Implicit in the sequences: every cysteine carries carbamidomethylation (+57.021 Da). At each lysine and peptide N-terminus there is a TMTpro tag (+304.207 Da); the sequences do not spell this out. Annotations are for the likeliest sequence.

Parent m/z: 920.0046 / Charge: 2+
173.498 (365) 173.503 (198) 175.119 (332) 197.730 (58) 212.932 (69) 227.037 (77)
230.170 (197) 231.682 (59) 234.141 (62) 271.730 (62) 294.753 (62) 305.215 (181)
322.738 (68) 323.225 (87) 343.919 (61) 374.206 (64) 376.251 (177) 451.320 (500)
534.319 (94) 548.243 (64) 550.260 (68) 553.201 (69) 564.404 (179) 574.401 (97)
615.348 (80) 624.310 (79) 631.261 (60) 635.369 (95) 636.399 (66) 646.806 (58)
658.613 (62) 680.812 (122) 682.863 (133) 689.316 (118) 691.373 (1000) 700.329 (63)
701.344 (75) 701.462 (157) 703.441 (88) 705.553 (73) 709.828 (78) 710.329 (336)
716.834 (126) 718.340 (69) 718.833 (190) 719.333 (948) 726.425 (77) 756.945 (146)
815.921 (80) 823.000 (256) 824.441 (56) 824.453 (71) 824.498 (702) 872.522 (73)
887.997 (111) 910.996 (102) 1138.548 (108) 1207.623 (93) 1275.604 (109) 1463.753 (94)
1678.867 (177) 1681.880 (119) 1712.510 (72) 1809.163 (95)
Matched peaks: 451.320 = y(1)+; 564.404 = y(2)+; 701.462 = y(3)+; 872.522 = y(5)+; 1463.753 = y(11)+; 376.251 = b(1)+; 534.319 = b(3)+; 635.369 = b(4)+; 1138.548 = b(9)+; 1275.604 = b(10)+; 910.996 = p-H2O++; 305.215 = whole tag
Assignment: AGTTATCGNHIK (prob. 99%)
Modifications: only the fixed ones; Elemental formula: C65[13C]14H133N19[15N]4O24S; Calculated monoisotopic mass: 1837.9966 Da; Explained intensity: 19%; Residues whose order the peaks leave open: G2-T3, A5-C7, G8-N9

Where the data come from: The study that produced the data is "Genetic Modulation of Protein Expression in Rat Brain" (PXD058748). The sample was taken from Rattus norvegicus. Sample details: material: whole brain. Digested with trypsin. Instrument: Orbitrap Fusion (fragmentation by HCD).